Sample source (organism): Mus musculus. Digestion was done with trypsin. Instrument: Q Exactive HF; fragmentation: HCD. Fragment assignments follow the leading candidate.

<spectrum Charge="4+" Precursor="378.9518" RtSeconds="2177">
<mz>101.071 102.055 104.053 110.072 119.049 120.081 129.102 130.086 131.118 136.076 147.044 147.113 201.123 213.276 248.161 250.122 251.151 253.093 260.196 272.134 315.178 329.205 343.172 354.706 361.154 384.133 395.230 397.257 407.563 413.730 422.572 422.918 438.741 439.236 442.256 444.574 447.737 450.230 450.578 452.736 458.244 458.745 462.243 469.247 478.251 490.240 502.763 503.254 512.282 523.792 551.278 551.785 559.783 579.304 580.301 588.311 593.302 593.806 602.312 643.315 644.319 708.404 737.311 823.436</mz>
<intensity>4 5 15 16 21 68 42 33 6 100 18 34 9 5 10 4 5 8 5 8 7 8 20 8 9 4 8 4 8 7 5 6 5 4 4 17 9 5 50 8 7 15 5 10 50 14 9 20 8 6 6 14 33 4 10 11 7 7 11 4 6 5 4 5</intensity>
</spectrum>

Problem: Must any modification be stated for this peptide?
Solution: None.

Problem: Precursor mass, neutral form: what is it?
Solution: Computed: 1511.778 Da. Method: (m/z − 1.00728) × 4.

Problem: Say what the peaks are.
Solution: 102.055 is imm(E); 120.081 is imm(F); 129.102 is y1-H2O; 130.086 is y1-NH3; 136.076 is imm(Y); 147.113 is y1; 248.161 is y2; 395.230 is y3; 407.563 is y10^3+; 447.737 is y7^2+; 450.578 is y11^3+; 452.736 is b7^2+; 559.783 is b9^2+

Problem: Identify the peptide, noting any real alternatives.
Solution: {"YERAVREVDFTK": "99%"}
Looks chimeric with: RDAFMDHLK/3 at m/z 378.19, with 260.196 is y2; 272.134 is b2; 343.172 is b3; 397.257 is y3; 490.240 is b4; 512.282 is y4